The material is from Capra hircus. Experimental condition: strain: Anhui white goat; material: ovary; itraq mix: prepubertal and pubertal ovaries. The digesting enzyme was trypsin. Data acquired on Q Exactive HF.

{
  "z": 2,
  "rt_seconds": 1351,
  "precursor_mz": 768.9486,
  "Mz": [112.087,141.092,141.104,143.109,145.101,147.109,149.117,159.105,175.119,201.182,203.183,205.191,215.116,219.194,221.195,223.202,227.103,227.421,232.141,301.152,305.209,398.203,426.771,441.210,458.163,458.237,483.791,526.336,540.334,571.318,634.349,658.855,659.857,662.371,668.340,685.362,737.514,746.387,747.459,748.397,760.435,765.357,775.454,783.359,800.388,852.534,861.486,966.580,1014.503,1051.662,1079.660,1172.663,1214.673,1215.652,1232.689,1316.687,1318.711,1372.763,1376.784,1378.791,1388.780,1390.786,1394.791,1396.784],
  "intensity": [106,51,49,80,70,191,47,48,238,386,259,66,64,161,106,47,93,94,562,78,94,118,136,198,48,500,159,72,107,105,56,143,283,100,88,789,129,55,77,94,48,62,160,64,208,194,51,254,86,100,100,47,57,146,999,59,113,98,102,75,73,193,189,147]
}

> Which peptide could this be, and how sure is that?
- (+304.21)-K(+304.21)DNIPEGR	high

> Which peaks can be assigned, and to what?
175.119 y1
232.141 y2
458.237 y4
571.318 y5
685.362 y6
800.388 y7
737.514 b1
852.534 b2
966.580 b3
1079.660 b4
540.334 b4^2
215.116 y2-NH3
441.210 y4-NH3
668.340 y6-NH3
783.359 y7-NH3
1051.662 a4
760.435 precursor-NH3^2
112.087 immonium R-NH3

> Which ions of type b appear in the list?
b1, b2, b3 and b4.

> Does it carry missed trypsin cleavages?
Uncut after K1; total 1.